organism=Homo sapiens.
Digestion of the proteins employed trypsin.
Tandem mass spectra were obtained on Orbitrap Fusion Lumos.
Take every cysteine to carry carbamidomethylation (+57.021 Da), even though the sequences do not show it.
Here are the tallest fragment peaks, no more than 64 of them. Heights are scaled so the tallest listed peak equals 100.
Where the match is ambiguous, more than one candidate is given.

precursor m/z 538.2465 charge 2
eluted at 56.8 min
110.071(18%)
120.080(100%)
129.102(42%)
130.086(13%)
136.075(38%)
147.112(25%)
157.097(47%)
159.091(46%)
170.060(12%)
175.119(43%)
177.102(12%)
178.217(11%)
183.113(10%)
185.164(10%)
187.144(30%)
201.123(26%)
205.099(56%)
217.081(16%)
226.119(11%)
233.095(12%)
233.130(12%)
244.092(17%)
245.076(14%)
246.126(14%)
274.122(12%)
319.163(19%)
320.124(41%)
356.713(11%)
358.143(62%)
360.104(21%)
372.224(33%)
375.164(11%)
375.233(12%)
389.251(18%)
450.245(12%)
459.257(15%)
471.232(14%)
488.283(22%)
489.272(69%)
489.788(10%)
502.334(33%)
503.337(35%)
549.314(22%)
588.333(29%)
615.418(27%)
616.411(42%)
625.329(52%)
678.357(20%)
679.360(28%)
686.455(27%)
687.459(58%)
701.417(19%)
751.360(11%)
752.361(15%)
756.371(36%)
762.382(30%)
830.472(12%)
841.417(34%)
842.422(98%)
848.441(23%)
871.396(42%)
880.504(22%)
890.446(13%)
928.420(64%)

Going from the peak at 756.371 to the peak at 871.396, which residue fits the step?
Gap: 115.025 | Match: aspartate (D) | Residue mass: 115.027

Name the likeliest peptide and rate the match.
1) FGDMSYSIR: firm

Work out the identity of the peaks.
imm. F = 120.080, imm. Y = 136.075, y1 = 175.119, a2 = 177.102, b2 = 205.099, b3 = 320.124, y3 = 375.233, y5 = 625.329, y6 = 756.371, y7 = 871.396, y8 = 928.420
Apparently also in the isolation window: GSDQAIITLR/2 at m/z 537.30, with y3 = 389.251, y4 = 502.334, y5 = 615.418, y6 = 686.455